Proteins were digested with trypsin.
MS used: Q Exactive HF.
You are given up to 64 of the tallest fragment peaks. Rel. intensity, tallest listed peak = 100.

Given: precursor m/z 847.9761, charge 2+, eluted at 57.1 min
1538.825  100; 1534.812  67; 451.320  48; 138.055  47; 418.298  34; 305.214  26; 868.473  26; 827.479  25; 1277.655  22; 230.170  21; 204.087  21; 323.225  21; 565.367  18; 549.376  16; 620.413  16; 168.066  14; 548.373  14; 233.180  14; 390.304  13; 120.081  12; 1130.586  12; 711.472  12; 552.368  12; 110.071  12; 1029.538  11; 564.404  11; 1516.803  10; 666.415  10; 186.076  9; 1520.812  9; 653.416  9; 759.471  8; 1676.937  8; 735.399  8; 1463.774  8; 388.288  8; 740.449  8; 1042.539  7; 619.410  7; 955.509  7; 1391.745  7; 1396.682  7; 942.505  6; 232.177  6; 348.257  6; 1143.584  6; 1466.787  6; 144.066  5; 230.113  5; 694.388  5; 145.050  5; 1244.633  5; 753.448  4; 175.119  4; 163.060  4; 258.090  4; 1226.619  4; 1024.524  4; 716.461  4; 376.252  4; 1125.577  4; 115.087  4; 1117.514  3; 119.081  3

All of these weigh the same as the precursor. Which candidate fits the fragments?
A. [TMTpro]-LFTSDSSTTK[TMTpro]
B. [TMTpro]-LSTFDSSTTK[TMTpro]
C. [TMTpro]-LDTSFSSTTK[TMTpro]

The answer is A, [TMTpro]-LFTSDSSTTK[TMTpro]. Matched b and y fragment ions: 18 for A, 14 for B and 12 for C.

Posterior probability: 0.99
Annotated peaks:
y1	451.32
b1	418.30
intact tag	305.21
b5	868.47
y5	827.48
y9	1277.66
b2	565.37
a1	390.30
imm(F)	120.08
y8	1130.59
y2	552.37
y7	1029.54
b3	666.42
y3	653.42
y4	740.45
b7	1042.54
b6	955.51
y6	942.51
b8	1143.58
b9	1244.63
b4	753.45
b9-H2O	1226.62
b7-H2O	1024.52
b8-H2O	1125.58